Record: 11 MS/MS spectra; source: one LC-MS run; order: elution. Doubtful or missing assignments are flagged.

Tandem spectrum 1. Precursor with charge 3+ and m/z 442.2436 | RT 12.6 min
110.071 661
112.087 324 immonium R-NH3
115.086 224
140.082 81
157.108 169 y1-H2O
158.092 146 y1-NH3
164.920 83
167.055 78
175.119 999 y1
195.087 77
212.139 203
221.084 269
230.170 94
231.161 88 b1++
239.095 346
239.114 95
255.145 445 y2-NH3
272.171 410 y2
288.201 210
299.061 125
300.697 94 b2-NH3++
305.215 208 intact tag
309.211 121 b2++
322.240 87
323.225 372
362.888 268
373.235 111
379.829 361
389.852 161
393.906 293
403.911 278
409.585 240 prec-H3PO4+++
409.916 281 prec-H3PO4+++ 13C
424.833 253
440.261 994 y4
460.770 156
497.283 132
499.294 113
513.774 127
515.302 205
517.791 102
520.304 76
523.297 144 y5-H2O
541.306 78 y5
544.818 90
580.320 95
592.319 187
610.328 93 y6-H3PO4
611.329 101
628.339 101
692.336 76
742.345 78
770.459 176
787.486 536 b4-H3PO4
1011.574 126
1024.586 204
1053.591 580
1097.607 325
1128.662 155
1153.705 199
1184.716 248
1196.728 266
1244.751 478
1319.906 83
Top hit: [+304.2071]-RRS[+79.9663]TPAPR
Match confidence: tentative, 50%
Alternative assignments: [+304.2071]-RRST[+79.9663]PAPR (tentative, 50%)
These differ only in where the modification sits.

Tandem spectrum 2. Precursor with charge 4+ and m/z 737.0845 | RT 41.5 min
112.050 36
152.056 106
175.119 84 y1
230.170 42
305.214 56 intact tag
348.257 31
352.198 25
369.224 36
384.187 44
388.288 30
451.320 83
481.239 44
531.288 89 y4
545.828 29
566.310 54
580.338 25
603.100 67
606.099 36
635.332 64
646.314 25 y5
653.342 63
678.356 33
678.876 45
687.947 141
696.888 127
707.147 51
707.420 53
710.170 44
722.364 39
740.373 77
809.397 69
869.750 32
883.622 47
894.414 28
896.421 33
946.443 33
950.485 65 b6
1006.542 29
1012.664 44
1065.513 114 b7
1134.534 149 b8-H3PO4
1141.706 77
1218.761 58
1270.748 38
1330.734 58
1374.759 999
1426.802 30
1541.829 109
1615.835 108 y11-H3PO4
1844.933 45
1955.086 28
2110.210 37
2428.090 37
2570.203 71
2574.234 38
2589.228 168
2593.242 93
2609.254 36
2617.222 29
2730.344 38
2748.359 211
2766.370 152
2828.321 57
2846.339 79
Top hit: [+304.2071]-TDRGTDDS[+79.9663]PK[+304.2071]NS[+79.9663]QEDLQDR
Match confidence: fairly confident, 90%

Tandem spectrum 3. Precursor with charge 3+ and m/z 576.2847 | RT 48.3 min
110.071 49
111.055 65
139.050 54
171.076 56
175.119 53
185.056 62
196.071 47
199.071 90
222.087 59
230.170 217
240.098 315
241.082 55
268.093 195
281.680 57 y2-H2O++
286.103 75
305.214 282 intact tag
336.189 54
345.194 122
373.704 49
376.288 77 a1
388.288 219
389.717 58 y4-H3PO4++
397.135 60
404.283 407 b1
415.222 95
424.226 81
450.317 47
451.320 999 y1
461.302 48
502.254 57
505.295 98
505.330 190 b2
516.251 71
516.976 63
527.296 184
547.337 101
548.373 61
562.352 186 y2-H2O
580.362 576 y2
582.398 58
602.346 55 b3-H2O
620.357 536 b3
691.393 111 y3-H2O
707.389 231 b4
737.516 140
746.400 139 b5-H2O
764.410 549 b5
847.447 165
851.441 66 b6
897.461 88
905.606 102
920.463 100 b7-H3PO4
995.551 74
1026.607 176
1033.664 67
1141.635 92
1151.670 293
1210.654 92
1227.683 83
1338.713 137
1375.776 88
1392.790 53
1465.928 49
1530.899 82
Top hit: [+304.2071]-VTDSGSS[+79.9663]EEK[+304.2071]
Match confidence: confident, 98%

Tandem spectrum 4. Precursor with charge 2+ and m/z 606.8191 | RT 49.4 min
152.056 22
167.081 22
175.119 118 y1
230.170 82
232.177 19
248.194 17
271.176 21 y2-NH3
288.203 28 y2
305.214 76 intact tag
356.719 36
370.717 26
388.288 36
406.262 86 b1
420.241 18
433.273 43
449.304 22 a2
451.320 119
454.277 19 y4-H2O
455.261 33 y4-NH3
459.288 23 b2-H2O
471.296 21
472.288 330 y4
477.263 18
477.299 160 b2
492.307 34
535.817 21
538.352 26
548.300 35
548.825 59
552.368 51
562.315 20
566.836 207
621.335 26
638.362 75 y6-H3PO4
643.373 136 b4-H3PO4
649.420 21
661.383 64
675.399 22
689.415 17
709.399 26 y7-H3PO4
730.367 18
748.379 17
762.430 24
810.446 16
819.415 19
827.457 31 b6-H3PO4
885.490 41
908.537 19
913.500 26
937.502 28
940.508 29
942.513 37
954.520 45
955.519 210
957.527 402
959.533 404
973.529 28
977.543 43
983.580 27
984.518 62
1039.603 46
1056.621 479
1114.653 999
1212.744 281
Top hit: [+304.2071]-TAPS[+79.9663]PSLR
Match confidence: confident, 99%

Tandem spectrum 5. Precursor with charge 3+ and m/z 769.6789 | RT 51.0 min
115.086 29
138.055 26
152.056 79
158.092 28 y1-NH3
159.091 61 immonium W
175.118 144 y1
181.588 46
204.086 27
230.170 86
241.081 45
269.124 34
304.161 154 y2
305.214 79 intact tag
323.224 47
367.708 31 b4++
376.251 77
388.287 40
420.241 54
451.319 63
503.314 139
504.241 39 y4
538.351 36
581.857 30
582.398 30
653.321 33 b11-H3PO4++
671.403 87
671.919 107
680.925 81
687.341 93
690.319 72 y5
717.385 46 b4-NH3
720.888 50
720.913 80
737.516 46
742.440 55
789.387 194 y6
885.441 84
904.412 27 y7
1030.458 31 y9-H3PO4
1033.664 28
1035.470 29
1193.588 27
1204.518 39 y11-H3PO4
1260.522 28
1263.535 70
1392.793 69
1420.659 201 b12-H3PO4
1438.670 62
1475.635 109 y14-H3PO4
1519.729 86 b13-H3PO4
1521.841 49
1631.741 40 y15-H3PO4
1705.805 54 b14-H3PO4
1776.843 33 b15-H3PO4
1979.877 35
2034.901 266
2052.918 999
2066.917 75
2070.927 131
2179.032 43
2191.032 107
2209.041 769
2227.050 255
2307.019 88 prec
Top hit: [+304.2071]-GSERPSSSSGS[+79.9663]DVWAEER
Match confidence: tentative, 50%
Alternative assignments: [+304.2071]-GSERPSSSS[+79.9663]GSDVWAEER (doubtful, 25%); [+304.2071]-GSERPSSS[+79.9663]SGSDVWAEER (doubtful, 15%); [+304.2071]-GSERPSS[+79.9663]SSGSDVWAEER (doubtful, 5%)
These differ only in where the modification sits.

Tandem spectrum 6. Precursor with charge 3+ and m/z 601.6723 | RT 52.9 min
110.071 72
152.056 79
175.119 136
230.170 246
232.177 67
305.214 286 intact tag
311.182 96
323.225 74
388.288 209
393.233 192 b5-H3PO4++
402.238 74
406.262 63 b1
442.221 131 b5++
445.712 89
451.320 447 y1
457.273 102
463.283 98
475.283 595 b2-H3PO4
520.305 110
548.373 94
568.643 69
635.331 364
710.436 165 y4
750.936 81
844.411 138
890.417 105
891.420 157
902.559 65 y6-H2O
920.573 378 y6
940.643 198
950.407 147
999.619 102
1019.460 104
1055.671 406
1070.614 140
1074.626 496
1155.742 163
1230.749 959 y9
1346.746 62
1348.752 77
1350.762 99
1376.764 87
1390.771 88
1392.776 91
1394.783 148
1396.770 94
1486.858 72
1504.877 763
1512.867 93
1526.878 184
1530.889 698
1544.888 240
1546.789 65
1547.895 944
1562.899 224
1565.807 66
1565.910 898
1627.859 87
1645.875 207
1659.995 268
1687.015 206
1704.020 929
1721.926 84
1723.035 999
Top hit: [+304.2071]-TS[+79.9663]PGRPLGTTK[+304.2071]
Match confidence: confident, 99%

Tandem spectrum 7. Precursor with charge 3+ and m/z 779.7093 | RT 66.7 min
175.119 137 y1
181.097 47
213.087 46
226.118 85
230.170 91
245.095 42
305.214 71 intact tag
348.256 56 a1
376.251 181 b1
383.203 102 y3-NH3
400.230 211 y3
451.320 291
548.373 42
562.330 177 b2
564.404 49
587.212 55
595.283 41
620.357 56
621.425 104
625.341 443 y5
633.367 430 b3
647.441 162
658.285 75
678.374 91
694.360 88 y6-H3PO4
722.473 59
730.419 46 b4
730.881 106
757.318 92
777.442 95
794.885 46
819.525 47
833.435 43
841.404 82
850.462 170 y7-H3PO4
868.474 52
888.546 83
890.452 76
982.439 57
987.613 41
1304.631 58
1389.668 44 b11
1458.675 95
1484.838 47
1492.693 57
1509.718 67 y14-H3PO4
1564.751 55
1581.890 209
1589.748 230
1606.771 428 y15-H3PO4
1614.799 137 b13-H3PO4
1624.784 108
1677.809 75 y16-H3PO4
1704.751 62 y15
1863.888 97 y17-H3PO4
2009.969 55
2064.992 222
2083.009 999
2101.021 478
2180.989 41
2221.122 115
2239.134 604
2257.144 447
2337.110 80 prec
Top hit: [+304.2071]-AWAPPASSMADRS[+79.9663]PQPQR
Match confidence: fairly confident, 95%

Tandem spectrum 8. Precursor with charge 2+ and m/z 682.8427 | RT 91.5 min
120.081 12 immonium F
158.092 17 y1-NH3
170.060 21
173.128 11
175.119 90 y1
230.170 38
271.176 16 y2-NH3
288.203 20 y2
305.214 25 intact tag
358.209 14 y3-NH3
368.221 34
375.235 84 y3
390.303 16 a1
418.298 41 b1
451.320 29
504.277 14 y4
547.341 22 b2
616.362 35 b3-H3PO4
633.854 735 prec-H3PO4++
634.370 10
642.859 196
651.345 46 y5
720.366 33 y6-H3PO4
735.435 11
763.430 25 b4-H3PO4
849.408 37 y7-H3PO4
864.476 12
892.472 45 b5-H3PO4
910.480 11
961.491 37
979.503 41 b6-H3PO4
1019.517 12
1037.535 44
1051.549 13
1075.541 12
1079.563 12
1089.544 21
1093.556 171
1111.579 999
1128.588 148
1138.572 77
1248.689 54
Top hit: [+304.2071]-LES[+79.9663]FESLR
Match confidence: confident, 99%

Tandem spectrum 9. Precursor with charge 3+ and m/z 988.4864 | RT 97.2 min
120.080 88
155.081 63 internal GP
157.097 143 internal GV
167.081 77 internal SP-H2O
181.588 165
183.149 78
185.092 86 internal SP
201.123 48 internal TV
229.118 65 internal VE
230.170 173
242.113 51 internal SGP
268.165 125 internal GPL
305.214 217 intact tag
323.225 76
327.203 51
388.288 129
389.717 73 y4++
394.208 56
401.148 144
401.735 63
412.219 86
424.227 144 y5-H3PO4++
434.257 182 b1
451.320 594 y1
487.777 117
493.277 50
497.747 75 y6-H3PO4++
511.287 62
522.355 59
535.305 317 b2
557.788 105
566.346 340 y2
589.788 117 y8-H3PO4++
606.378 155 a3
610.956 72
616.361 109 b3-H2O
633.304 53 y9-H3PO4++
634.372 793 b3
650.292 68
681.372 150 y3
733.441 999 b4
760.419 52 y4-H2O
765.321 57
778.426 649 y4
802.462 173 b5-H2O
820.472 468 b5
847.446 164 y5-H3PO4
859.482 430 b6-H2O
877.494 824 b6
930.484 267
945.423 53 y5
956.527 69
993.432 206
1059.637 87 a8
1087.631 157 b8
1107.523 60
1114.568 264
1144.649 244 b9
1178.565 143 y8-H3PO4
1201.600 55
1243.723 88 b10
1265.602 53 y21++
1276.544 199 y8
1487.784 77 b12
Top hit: [+304.2071]-ETVVSGPLGVEDISPSM[+15.9949]S[+79.9663]PDDK[+304.2071]
Match confidence: confident, 99%

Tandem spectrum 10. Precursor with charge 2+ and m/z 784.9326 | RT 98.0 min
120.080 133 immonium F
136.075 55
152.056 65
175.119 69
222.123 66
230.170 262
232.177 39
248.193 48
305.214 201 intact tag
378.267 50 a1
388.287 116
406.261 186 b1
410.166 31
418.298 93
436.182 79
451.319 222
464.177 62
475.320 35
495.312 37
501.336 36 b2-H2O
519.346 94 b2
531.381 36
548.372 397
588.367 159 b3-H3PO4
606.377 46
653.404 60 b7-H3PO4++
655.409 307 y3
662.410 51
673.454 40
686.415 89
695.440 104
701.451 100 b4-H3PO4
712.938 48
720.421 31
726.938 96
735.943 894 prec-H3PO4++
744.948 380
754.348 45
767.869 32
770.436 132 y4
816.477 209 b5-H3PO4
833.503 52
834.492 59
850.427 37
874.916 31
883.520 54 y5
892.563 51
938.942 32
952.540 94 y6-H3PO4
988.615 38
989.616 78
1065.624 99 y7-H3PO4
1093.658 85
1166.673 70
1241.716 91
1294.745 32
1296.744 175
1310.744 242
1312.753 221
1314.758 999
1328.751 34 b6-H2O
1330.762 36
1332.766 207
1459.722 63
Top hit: [+304.2071]-TLS[+79.9663]IDK[+304.2071]GF
Match confidence: confident, 99%

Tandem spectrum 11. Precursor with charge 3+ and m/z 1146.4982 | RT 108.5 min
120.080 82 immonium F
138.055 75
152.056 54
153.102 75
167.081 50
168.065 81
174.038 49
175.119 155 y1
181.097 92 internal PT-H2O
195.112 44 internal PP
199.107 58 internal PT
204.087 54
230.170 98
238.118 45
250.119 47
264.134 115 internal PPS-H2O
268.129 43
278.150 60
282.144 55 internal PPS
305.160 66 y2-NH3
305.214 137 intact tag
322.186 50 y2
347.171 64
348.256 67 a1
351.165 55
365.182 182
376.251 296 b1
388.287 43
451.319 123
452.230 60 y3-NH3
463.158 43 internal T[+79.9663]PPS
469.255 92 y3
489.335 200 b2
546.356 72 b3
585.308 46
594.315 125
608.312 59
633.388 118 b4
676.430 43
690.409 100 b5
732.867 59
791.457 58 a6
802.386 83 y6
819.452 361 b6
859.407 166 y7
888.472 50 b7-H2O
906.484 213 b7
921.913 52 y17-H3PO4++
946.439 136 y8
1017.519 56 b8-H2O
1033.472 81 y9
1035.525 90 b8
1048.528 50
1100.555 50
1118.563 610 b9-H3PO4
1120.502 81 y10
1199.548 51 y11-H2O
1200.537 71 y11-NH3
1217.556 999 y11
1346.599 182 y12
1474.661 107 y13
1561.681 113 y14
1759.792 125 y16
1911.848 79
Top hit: [+304.2071]-AIGSGESET[+79.9663]PPST[+79.9663]PTSQEPSSSGGFEFFR
Match confidence: leaning, 80%
Alternative assignments: [+304.2071]-AIGSGESET[+79.9663]PPS[+79.9663]TPTSQEPSSSGGFEFFR (doubtful, 10%)
These differ only in where the modification sits.

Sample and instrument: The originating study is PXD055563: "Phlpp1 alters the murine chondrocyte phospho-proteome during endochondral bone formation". Sampled organism(s): Mus musculus. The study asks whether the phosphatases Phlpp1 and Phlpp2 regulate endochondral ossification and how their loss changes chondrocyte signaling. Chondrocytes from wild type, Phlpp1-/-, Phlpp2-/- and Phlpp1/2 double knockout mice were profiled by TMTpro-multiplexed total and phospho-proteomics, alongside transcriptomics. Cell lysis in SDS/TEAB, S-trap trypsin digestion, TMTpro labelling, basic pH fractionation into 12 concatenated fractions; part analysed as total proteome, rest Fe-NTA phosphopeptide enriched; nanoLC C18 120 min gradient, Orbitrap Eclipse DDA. Sample conditions: material: chondrocytes; extract: phosphopeptide enriched (Fe-NTA); fraction: 03. Proteins were cut into peptides with trypsin.